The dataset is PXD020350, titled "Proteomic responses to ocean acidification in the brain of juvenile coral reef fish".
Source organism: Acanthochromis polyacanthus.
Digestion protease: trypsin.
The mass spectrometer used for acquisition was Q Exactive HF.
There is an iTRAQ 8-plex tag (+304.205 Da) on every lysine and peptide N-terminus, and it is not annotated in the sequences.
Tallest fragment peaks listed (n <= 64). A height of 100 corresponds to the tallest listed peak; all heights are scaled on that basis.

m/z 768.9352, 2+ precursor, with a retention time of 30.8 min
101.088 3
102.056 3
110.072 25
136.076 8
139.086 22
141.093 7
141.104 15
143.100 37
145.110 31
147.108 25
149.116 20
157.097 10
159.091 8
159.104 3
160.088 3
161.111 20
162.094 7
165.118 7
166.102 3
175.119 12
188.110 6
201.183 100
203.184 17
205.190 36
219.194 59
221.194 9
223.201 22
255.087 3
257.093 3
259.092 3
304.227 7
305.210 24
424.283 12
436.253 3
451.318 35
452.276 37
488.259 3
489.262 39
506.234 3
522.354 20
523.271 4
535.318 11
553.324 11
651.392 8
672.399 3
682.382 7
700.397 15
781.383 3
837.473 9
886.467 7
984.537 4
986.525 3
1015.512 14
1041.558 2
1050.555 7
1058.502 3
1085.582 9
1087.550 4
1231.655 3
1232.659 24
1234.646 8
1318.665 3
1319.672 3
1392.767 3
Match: FTFWEAK
Estimated confidence: 0.99
Elemental formula: C61[13C]14H109N15[15N]2O17; Monoisotopic mass: 1535.8598 Da; Precursor mass error: -2.6 ppm; Explained intensity: 27%; Species: Acanthochromis polyacanthus; Neutral mass: 1535.856 Da; Order not shown by the fragments: none
Peak assignments: 452.276 [b1]; 451.318 [y1]; 305.210 [cleaved tag]; 522.354 [y2]; 700.397 [b3]; 1015.512 [b5]; 424.283 [a1]; 535.318 [b2-H2O]; 553.324 [b2]; 837.473 [y4]; 1085.582 [y6]; 159.091 [immonium W]; 651.392 [y3]; 886.467 [b4]; 682.382 [b3-H2O]; 984.537 [y5]; 672.399 [a3]